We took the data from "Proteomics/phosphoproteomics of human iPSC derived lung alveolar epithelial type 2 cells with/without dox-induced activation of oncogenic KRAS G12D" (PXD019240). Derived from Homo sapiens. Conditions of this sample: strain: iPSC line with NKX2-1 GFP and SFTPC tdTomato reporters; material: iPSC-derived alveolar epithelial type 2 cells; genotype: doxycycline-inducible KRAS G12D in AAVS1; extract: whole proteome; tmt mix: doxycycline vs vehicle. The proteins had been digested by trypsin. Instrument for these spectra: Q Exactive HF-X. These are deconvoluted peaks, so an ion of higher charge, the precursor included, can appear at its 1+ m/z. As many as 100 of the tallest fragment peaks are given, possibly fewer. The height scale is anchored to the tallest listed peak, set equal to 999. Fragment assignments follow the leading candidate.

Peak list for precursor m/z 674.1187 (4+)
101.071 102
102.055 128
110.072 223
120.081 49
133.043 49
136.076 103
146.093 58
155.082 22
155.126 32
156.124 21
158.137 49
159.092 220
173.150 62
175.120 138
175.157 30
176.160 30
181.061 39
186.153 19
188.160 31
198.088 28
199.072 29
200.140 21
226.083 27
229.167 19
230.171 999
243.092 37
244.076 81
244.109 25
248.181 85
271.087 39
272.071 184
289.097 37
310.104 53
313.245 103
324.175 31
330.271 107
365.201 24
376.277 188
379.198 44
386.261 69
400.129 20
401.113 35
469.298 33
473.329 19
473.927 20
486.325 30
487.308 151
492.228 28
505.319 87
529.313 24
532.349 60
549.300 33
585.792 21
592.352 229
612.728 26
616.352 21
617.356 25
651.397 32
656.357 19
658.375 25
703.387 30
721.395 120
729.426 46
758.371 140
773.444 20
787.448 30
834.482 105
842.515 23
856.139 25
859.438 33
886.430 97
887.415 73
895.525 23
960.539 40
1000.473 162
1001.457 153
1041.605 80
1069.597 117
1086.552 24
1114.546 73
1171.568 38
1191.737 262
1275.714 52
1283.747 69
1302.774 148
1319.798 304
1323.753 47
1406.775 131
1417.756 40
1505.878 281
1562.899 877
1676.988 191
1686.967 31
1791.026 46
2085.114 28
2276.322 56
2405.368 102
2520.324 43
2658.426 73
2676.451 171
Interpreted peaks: y1+ +K(tmt) 376.28, y2+ +E 505.32, y3+ +S 592.35, y4+ +E 721.40, y5+ +L 834.48, y6+ +K(tmt) 1191.74, y7+ +Q 1319.80, y8+ +W 1505.88, y9+ +G 1562.90, y11++ +NL 895.53, y13+ +K(tmt)E 2276.32, y14+ +E 2405.37, b2+ +QC(cam) 289.10, y2-H2O+ 487.31, y4-H2O+ 703.39, y7-NH3+ 1302.77, y7-H2O++ 651.40, y9-NH3++ 773.44, b2-H2O+ 271.09, b2-NH3+ 272.07, b3-H2O+ 400.13, b3-NH3+ 401.11, b4-NH3+ 758.37, b4-H2O++ 379.20, b5-H2O+ 886.43, b5-NH3+ 887.42, b6-H2O+ 1000.47, b6-NH3+ 1001.46, b7-NH3+ 1114.55, b8-NH3+ 1171.57, b8-H2O++ 585.79, a1+ 101.07, internal GW 244.11, internal QK(tmt) 486.33, internal EK(tmt)E 616.35, internal GWQK(tmt) 729.43, immonium E 102.06, immonium C(cam) 133.04, immonium W 159.09, cleaved tag 230.17
Candidate sequences:
* QC(cam)EK(tmt)ENLGWQK(tmt)LESEK(tmt), 0.99
Formula: C109[13C]12H196N27[15N]3O36S
Calculated mass: 2692.4463 Da
Precursor mass error: -0.2 ppm
Bonds covered: 12 of 15
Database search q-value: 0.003
Precursor neutral mass: 2692.446 Da